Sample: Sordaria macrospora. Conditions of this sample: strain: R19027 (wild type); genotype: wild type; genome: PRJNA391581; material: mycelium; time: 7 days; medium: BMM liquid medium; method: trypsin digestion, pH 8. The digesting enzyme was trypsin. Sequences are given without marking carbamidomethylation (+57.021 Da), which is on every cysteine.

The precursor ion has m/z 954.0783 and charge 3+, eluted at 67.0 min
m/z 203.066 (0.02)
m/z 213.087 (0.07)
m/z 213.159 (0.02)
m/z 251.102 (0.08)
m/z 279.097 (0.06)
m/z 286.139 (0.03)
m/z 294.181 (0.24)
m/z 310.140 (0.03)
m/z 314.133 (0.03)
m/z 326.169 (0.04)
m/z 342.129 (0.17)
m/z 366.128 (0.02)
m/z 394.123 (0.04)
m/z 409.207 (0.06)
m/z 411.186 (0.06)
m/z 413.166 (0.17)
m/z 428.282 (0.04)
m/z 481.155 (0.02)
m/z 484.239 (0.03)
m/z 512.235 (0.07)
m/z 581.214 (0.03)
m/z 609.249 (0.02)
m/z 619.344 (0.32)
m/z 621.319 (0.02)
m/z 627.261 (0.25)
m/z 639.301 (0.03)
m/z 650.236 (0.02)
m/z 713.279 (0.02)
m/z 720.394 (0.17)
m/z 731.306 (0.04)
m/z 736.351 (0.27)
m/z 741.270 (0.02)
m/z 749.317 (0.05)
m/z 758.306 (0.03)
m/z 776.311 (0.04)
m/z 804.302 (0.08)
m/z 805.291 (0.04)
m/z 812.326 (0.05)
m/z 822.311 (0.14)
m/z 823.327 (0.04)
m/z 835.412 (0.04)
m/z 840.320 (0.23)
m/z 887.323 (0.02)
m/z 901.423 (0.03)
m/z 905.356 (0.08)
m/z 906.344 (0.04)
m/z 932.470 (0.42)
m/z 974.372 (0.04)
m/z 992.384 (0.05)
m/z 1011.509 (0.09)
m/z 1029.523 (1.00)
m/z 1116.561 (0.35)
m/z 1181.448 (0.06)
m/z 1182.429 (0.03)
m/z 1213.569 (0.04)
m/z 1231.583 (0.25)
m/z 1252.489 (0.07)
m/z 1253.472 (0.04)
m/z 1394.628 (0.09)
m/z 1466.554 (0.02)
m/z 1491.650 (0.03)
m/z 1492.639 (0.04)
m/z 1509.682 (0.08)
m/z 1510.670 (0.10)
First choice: ATSSSM[Oxidation]CVPDEAVDYDSPPDTPLDFK [secure]
Modified residues: oxidation on M6
Monoisotopic mass: 2859.2103 Da
Mass error: +1.0 ppm
Explained intensity: 81%
Cleavages seen: 15 of 25
Source protein: Extracellular serine-rich protein (SMACR_08770, A0A8S8ZLK9)
Residues the ladder does not order: A1-M6, C7-V8, P9-E11, P22-L23, F25-K26
Annotated peaks:
203.066 → internal DS
213.087 → internal PD
251.102 → internal DY-CO
279.097 → internal DY
286.139 → internal AVD
294.181 → y2
310.140 → internal PPD
314.133 → internal PDT
326.169 → internal PLD
342.129 → internal PDE
366.128 → internal YDS
394.123 → internal DYD
409.207 → y3
411.186 → internal PPDT
413.166 → internal PDEA
481.155 → internal DYDS
512.235 → internal PDEAV
581.214 → b6
619.344 → y5
621.319 → internal PPDTPL
627.261 → internal PDEAVD
639.301 → internal PDTPLD
720.394 → y6
812.326 → a8
822.311 → b8-H2O
835.412 → y7
840.320 → b8
932.470 → y8
1011.509 → y9-H2O
1029.523 → y9
1116.561 → y10
1181.448 → b11
1213.569 → y11-H2O
1231.583 → y11
1252.489 → b12
1394.628 → y12
1466.554 → b14
1491.650 → y13-H2O
1492.639 → y13-NH3
1509.682 → y13